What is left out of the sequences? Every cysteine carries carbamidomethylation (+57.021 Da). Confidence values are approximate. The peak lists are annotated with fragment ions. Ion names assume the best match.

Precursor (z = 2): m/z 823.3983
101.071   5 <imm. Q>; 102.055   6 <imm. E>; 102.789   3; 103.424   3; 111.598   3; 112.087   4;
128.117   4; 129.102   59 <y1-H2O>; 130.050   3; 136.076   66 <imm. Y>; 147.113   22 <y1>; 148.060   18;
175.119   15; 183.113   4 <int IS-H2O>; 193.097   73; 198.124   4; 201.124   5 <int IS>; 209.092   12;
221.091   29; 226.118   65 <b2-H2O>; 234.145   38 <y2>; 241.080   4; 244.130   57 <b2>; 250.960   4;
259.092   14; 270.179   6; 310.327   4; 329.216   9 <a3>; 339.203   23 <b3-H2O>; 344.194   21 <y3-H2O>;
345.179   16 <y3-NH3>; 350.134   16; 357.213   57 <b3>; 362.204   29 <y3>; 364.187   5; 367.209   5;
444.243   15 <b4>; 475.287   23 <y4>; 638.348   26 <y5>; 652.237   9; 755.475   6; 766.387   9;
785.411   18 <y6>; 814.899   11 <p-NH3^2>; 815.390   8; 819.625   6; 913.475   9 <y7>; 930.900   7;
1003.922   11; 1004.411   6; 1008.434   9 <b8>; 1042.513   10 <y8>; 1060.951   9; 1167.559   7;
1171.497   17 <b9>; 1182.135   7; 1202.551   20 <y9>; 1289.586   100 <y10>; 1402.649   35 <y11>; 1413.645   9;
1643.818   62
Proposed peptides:
1) DKISCEQFYIQSK (prob. 99%)
Modifications: only the fixed ones; Theoretical neutral mass: 1644.7818 Da; Precursor error: +0.2 ppm; Intensity explained: 67%; Protein's organism: Drosophila melanogaster; Observed mass: 1644.782 Da; Stretches of unproven order: D1-K2

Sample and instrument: Source species: Drosophila melanogaster. The peptides come from proteins digested with trypsin. Instrument | Q Exactive.